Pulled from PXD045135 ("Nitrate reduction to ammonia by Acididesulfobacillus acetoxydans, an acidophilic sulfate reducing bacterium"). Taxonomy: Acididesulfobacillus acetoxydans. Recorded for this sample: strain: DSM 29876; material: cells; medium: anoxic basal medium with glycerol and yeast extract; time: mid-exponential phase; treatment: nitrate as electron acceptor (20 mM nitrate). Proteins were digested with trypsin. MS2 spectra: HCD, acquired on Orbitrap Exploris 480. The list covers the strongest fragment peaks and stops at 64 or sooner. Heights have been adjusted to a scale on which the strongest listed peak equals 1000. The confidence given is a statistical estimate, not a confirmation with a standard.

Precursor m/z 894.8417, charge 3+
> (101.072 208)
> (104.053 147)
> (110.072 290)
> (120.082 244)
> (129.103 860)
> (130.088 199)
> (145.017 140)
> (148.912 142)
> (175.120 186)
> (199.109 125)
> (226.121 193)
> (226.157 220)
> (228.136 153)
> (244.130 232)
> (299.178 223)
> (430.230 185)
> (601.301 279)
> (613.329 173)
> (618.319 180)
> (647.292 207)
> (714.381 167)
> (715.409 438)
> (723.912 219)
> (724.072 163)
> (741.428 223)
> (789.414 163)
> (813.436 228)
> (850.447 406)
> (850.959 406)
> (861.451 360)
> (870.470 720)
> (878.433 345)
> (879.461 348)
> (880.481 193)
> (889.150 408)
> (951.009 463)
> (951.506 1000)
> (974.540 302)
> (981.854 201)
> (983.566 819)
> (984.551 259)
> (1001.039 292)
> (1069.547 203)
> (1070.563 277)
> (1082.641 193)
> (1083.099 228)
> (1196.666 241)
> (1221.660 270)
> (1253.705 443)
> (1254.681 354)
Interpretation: KLNYDQVIIDKVGNVIGVIGNGPEK (strong, 90%)
Modifications: none
Molecular formula: C120H200N32O37
Calculated monoisotopic mass: 2681.4752 Da
Precursor mass error: +10.5 ppm
Bond coverage: 11 of 24
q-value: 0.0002
Species: Acididesulfobacillus acetoxydans
Residues the ladder does not order: K1-V7, I9-V12, G20-N21, G22-K25
Ions assigned: 101.072 (Q immonium), 129.103 (y1-H2O), 130.088 (y1-NH3), 430.230 (y4), 601.301 (y6), 714.381 (y7), 715.409 (b12²⁺), 813.436 (y8), 861.451 (b7), 870.470 (y9), 889.150 (parent-NH3³⁺), 974.540 (b8), 983.566 (y10), 1082.641 (y11), 1196.666 (y12), 1253.705 (y13)